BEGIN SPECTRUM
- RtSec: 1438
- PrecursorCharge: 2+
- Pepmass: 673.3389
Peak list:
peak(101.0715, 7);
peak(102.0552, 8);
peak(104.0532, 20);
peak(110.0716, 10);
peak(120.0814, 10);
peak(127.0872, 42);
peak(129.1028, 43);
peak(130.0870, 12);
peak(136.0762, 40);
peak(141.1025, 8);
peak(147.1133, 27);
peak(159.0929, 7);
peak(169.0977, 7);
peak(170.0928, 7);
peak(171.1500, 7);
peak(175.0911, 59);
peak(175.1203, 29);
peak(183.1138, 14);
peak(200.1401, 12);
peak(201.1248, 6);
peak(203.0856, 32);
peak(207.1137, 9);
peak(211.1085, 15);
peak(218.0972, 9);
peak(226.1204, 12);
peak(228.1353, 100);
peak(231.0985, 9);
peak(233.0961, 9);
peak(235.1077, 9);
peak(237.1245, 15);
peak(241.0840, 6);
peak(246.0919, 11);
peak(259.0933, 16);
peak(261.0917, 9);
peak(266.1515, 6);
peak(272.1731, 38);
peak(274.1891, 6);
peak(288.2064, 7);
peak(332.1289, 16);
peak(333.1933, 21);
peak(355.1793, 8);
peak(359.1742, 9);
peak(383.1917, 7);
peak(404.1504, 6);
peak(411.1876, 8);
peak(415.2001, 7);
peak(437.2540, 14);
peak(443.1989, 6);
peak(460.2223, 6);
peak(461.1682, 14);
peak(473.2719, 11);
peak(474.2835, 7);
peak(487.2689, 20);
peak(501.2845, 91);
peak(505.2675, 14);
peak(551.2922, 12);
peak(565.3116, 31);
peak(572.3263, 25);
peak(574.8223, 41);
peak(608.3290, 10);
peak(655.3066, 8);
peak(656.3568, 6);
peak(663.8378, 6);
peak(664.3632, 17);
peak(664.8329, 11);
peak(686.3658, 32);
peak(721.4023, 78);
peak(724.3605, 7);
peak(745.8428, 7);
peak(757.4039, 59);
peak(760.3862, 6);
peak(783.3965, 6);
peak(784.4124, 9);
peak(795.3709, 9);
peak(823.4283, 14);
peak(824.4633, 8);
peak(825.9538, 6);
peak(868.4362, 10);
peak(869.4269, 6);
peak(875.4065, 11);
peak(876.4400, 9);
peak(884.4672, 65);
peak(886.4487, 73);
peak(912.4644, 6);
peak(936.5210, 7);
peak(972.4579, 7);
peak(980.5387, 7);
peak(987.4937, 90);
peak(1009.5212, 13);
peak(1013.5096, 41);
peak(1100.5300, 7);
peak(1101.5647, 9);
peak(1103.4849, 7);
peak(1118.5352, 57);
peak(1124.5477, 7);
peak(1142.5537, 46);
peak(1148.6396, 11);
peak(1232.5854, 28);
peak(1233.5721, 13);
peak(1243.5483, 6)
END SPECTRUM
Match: INMTEANAPAWK
Reliability: 0.99
Calculated monoisotopic mass: 1344.6496 Da | Mass error: +10.1 ppm | Intensity explained: 41% | Bond coverage: 10 of 11 | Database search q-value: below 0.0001 | Observed mass: 1344.663 Da
Explained peaks:
imm E: 102.0552
imm M: 104.0532
y1-H2O: 129.1028
y1-NH3: 130.0870
y1: 147.1133
imm W: 159.0929
a2: 200.1401
b2-NH3: 211.1085
b2: 228.1353
y2: 333.1933
internal PAW: 355.1793
b3: 359.1742
b4-NH3: 443.1989
b4: 460.2223
y4: 501.2845
y5: 572.3263
y6: 686.3658
y7: 757.4039
y8-H2O: 868.4362
y8-NH3: 869.4269
y8: 886.4487
y9: 987.4937
y10-H2O: 1100.5300
y10: 1118.5352
y11: 1232.5854

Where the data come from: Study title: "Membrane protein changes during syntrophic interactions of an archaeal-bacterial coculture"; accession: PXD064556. Organisms in this study: Nitratidesulfovibrio vulgaris str. Hildenborough and Methanococcus maripaludis S2. Conditions of this sample: material: whole cells; medium: CCMA medium, anaerobic, 37 °C; time: stationary phase. Proteins were cut into peptides with trypsin. Fragmentation was carried out by HCD, with Orbitrap Exploris 480 as the instrument.